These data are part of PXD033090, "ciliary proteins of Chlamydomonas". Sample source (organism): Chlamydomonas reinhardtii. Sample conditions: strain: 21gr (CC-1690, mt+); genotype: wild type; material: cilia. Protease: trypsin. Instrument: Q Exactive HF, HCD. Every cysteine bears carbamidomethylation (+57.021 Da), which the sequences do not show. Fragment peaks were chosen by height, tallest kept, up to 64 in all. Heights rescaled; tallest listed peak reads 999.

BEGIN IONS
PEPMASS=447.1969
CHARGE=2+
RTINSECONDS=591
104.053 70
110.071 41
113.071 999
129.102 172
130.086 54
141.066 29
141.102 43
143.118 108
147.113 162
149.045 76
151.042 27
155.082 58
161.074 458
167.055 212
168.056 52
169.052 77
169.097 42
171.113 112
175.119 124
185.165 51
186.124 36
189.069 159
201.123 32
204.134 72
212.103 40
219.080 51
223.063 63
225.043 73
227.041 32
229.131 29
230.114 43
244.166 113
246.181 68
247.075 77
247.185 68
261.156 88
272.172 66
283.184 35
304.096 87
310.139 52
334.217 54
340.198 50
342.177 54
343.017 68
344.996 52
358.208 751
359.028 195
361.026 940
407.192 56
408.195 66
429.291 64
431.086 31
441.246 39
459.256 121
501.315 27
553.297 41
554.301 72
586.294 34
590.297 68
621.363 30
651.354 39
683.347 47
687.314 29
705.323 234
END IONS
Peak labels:
147.113 → y1
204.134 → y2
261.156 → y3
358.208 → y4
459.256 → y5
590.297 → y6
705.323 → y7
189.069 → b2
304.096 → b3
129.102 → y1-H2O
130.086 → y1-NH3
186.124 → y2-H2O
340.198 → y4-H2O
441.246 → y5-H2O
687.314 → y7-H2O
161.074 → a2
212.103 → int(PGG)
104.053 → immonium M
Rank 1: GMDMTPGGK (high, 99%)
Modified residues: none | Monoisotopic mass: 892.3783 Da | Matched intensity: 36% | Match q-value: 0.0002 | Neutral mass: 892.379 Da